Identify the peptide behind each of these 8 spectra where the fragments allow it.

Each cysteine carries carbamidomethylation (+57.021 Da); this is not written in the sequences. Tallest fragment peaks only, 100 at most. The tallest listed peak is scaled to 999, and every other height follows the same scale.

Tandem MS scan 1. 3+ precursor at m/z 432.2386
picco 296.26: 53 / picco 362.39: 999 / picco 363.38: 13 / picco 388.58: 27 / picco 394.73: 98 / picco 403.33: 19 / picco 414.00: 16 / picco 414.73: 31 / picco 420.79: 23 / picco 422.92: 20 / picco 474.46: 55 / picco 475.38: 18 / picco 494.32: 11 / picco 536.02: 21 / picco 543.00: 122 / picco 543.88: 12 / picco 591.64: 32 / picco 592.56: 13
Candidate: LPHGLGEPYRR [0.90]
Mass error: -0.2 ppm
Explained intensity: 82%
Bond coverage: 3 of 10
From protein: TSC22 domain family protein 4 (TSC22D4, Q9Y3Q8)
Location: 77-87
Observed mass: 1293.694 Da
Residues the ladder does not order: H3-E7, P8-R11
Ions assigned: 296.26 [y4^2+] | 362.39 [y9^3+] | 394.73 [y10^3+] | 543.00 [y9^2+] | 591.64 [y10^2+]

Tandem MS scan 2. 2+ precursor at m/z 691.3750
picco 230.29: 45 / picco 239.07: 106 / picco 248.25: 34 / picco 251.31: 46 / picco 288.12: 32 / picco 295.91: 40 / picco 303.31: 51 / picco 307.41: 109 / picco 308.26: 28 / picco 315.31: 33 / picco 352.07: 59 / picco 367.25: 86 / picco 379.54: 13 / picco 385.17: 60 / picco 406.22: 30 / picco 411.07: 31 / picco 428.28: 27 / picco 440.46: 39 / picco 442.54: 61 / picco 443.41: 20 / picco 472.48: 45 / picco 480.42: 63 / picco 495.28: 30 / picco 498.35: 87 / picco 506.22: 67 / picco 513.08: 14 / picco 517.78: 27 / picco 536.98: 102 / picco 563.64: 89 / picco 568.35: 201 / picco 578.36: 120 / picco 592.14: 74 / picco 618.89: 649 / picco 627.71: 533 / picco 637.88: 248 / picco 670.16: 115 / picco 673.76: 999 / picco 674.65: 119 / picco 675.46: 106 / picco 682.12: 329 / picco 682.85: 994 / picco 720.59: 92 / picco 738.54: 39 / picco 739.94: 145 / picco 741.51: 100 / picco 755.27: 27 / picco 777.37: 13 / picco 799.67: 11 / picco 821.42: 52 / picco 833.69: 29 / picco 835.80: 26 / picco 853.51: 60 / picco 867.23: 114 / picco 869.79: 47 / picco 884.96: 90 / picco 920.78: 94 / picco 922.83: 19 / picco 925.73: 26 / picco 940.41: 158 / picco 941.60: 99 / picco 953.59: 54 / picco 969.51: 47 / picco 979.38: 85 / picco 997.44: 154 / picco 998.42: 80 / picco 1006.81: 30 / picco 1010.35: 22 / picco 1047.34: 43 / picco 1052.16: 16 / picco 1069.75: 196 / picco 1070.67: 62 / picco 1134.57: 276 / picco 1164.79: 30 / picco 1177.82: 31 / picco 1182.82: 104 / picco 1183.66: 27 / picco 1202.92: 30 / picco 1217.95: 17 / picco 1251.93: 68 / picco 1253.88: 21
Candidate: KALEAQNEIHTK [0.99]
Mass error: -0.5 ppm
Explained intensity: 40%
Bond coverage: 8 of 11
From protein: Unconventional myosin-Vc (MYO5C, Q9NQX4)
Location: 1262-1273
Observed mass: 1380.735 Da
Residues the ladder does not order: A5-Q6, N7-E8, T11-K12
Ions assigned: 230.29 [y2-H2O] | 248.25 [y2] | 367.25 [y3-H2O] | 385.17 [y3] | 442.54 [b4] | 443.41 [b4 isotope] | 480.42 [y4-H2O] | 495.28 [b5-H2O] | 498.35 [y4] | 592.14 [y10^2+] | 627.71 [y11^2+ or y5] | 682.85 [p-H2O^2+] | 738.54 [b7-NH3] | 741.51 [y6] | 940.41 [y8] | 941.60 [y8 isotope] | 997.44 [b9] | 998.42 [b9 isotope] | 1069.75 [y9] | 1070.67 [y9 isotope] | 1134.57 [b10] | 1164.79 [y10-H2O] | 1182.82 [y10] | 1183.66 [y10 isotope] | 1253.88 [y11]

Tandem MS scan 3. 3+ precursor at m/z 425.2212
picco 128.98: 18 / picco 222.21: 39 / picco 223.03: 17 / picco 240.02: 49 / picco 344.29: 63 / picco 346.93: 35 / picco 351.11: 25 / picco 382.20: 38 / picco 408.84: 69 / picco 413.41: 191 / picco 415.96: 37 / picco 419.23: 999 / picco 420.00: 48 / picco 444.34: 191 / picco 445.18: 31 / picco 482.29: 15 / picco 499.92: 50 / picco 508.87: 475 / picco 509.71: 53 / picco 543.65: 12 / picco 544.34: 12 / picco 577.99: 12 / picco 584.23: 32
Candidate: EKEAENERLR [0.98]
Mass error: -0.4 ppm
Explained intensity: 76%
Bond coverage: 5 of 9
From protein: Plectin (PLEC, Q15149)
Location: 1995-2004
Observed mass: 1272.642 Da
Residues the ladder does not order: E1-K2, E3-A4, R8-R10
Ions assigned: 344.29 [y5^2+] | 351.11 [b6^2+] | 408.84 [y6^2+] | 415.96 [b7^2+] | 419.23 [p-H2O^3+] | 444.34 [y3 or y7^2+] | 499.92 [y8-H2O^2+] | 508.87 [y8^2+]

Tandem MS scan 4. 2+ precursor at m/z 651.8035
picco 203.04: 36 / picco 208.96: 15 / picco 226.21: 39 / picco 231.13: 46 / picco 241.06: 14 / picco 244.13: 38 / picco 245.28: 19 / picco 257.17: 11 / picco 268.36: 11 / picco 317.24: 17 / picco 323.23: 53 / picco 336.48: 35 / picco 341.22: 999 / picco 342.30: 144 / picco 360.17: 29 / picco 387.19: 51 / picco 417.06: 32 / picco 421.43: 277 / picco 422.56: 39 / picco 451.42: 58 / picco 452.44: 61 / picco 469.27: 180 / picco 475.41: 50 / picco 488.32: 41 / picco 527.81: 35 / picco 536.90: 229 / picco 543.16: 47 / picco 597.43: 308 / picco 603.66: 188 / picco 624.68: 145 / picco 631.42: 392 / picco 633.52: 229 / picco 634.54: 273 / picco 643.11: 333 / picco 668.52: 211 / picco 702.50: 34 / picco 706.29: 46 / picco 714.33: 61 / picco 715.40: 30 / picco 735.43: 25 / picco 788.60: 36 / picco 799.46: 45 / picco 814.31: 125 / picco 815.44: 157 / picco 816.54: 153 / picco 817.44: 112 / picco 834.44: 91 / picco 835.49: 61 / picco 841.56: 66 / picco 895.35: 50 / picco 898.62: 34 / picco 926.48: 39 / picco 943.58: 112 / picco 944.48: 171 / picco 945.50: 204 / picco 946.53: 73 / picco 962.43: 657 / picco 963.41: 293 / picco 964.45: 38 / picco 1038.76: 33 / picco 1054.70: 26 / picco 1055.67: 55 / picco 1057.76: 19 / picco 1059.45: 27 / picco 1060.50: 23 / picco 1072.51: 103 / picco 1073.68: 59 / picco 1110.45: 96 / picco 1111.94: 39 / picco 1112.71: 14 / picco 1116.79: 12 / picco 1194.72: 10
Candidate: TEEQM(ox)AQQPPK [0.99]
Mass error: +0.2 ppm
Explained intensity: 58%
Bond coverage: 8 of 10
From protein: GRAM domain-containing protein 4 (GRAMD4, Q6IC98)
Location: 136-146
Observed mass: 1301.592 Da
Residues the ladder does not order: T1-E2, P10-K11
Ions assigned: 226.21 [y2-H2O] | 231.13 [b2] | 244.13 [y2] | 323.23 [y3-H2O] | 341.22 [y3] | 360.17 [b3] | 469.27 [y4] | 488.32 [b4] | 536.90 [y9^2+] | 597.43 [y5] | 643.11 [p-H2O^2+] | 668.52 [y6] | 706.29 [b6] | 815.44 [y7] | 834.44 [b7] | 835.49 [b7 isotope] | 926.48 [y8-NH3] | 943.58 [y8] | 944.48 [b8-H2O] | 945.50 [b8-NH3] | 946.53 [b8-NH3 isotope] | 962.43 [b8] | 963.41 [b8 isotope] | 1059.45 [b9] | 1072.51 [y9] | 1073.68 [y9 isotope]

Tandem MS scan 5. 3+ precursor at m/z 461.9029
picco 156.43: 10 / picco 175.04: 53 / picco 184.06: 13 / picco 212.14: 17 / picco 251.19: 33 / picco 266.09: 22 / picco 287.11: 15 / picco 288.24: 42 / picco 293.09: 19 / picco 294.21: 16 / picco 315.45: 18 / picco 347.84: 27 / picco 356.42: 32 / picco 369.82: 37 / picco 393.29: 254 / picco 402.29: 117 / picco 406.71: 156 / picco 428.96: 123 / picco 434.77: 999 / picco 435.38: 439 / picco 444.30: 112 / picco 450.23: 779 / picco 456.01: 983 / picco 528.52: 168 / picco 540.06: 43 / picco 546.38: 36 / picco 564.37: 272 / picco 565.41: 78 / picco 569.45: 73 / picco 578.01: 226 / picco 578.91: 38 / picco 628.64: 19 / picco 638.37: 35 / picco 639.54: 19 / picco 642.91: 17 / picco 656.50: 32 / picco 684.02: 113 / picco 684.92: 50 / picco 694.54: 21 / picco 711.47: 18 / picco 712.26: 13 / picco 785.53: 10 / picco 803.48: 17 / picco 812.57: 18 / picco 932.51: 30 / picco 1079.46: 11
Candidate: QTVKDTM(ox)EFIR [0.99]
Mass error: +0.3 ppm
Explained intensity: 45%
Bond coverage: 8 of 10
From protein: Centriolar coiled-coil protein of 110 kDa (CCP110, O43303)
Location: 825-835
Observed mass: 1382.687 Da
Residues the ladder does not order: Q1-T2, K4-D5
Ions assigned: 175.04 [y1] | 288.24 [y2] | 356.42 [y5^2+] | 406.71 [y6^2+] | 435.38 [y3] | 456.01 [p-H2O^3+] | 528.52 [y8^2+] | 546.38 [y4-H2O] | 564.37 [y4] | 565.41 [y4 isotope] | 578.01 [y9^2+] | 656.50 [b6-NH3] | 711.47 [y5] | 932.51 [b8-NH3]

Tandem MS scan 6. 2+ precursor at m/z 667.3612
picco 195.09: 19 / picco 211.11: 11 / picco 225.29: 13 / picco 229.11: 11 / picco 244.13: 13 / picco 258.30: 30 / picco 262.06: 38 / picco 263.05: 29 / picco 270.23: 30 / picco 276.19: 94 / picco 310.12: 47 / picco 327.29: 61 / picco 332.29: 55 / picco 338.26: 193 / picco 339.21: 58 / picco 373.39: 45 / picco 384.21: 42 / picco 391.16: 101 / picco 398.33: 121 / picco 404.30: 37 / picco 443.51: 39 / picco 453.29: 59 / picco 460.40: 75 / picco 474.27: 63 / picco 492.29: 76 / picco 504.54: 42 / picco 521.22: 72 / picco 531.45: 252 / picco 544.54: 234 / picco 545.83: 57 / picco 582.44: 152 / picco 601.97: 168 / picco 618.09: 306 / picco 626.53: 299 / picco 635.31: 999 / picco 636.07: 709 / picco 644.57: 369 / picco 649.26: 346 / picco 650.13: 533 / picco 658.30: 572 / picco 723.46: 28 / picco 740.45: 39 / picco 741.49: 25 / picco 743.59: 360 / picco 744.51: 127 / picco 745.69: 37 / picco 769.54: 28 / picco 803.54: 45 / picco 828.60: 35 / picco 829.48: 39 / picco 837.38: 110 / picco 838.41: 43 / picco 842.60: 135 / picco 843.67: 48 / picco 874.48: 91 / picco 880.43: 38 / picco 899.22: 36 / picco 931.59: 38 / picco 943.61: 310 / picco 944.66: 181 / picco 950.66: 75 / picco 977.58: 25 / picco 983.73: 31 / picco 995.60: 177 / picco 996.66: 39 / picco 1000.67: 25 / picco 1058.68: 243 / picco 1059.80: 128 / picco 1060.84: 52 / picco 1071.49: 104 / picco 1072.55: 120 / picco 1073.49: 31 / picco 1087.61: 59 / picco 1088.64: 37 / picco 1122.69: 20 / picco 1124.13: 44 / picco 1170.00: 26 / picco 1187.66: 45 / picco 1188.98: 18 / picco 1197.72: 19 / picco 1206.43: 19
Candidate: M(ox)QDTVVLAQGKK [0.99]
Mass error: +0.5 ppm
Explained intensity: 38%
Bond coverage: 9 of 11
From protein: Isoform 2 of Liprin-beta-1 (PPFIBP1, Q86W92-2)
Location: 319-330
Observed mass: 1332.708 Da
Residues the ladder does not order: M1-Q2, G10-K11
Ions assigned: 276.19 [b2] | 332.29 [y3] | 391.16 [b3] | 460.40 [y4] | 474.27 [b4-H2O] | 492.29 [b4] | 531.45 [y5] | 626.53 [y6-H2O] | 644.57 [y6] | 658.30 [p-H2O^2+] | 743.59 [y7] | 744.51 [y7 isotope] | 803.54 [b7] | 842.60 [y8] | 843.67 [y8 isotope] | 874.48 [b8] | 943.61 [y9] | 944.66 [y9 isotope] | 1058.68 [y10] | 1059.80 [y10 isotope] | 1187.66 [b11]

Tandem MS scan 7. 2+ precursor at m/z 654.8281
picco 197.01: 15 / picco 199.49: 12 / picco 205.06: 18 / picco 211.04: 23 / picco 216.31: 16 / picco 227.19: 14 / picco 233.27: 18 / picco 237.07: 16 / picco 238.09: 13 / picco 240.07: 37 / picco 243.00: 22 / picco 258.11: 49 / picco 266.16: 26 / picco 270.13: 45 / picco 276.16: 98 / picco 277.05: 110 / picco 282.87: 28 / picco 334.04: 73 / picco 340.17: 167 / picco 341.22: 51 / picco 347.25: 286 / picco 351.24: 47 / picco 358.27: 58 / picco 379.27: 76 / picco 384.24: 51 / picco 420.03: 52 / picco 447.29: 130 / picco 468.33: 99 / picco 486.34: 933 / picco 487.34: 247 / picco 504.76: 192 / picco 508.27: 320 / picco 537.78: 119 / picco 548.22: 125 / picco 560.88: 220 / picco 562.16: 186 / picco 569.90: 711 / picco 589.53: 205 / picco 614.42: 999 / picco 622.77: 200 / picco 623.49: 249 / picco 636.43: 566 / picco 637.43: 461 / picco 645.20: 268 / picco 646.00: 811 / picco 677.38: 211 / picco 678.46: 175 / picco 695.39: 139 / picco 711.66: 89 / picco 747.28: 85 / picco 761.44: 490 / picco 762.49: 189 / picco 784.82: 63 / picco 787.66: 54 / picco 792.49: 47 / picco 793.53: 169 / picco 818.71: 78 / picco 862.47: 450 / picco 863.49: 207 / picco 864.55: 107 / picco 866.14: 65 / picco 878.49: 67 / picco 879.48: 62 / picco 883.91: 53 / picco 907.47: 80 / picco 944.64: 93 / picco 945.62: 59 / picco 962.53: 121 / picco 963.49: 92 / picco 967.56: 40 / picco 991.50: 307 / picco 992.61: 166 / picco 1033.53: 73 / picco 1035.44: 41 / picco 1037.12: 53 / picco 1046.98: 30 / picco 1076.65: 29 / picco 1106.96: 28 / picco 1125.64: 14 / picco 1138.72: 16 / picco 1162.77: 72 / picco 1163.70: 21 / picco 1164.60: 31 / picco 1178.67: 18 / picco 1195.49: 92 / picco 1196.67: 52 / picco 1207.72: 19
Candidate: IGM(ox)ETFPAVAEK [0.99]
Mass error: -1.1 ppm
Explained intensity: 46%
Bond coverage: 9 of 11
From protein: Telomerase-binding protein EST1A (SMG6, Q86US8)
Location: 907-918
Observed mass: 1307.642 Da
Residues the ladder does not order: A8-V9, E11-K12
Ions assigned: 258.11 [y2-H2O] | 276.16 [y2] | 347.25 [y3] | 447.29 [b4] | 548.22 [b5] | 560.88 [y10-H2O^2+] | 569.90 [y10^2+] | 614.42 [y6] | 646.00 [p-H2O^2+] | 677.38 [b6-H2O] | 695.39 [b6] | 761.44 [y7] | 762.49 [y7 isotope] | 792.49 [b7] | 862.47 [y8] | 962.53 [b9] | 963.49 [b9 isotope] | 991.50 [y9] | 992.61 [y9 isotope] | 1033.53 [b10] | 1195.49 [y11] | 1196.67 [y11 isotope]

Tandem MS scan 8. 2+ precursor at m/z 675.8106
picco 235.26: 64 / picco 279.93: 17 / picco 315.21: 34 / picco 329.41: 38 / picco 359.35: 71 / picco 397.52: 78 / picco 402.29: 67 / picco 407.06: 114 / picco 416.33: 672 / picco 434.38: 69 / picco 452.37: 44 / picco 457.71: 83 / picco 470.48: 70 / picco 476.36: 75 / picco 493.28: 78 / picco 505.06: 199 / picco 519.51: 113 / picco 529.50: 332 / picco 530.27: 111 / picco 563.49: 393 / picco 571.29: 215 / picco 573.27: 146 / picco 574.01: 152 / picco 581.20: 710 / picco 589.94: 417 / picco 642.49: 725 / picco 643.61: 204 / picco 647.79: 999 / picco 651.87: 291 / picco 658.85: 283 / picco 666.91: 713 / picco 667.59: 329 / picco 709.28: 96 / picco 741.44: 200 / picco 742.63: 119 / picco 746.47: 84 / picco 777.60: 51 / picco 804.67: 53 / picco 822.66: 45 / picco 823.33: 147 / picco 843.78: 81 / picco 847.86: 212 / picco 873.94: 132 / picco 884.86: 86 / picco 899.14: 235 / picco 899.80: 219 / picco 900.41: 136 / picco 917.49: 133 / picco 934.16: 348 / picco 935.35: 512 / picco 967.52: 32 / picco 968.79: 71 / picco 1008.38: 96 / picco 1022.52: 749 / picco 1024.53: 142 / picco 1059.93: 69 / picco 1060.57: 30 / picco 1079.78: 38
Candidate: KMM(ox)EDGINSPGR [0.70] or KM(ox)MEDGINSPGR [0.20]
The fragments leave the site open.
From protein: Isoform 3 of Hyccin (HYCC1, Q9BYI3-3)
Location: 405-416
Observed mass: 1349.607 Da
Ions assigned under the best match: 329.41 [y3] | 407.06 [b3] | 416.33 [y4] | 666.91 [p-H2O^2+] | 917.49 [b8-H2O] | 935.35 [b8] | 1022.52 [b9]

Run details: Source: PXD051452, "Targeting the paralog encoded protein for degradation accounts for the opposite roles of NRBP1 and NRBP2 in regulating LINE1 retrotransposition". In terms of species, the sample is from Homo sapiens. Digest: trypsin. Expect fragment mass errors of up to 0.5 m/z.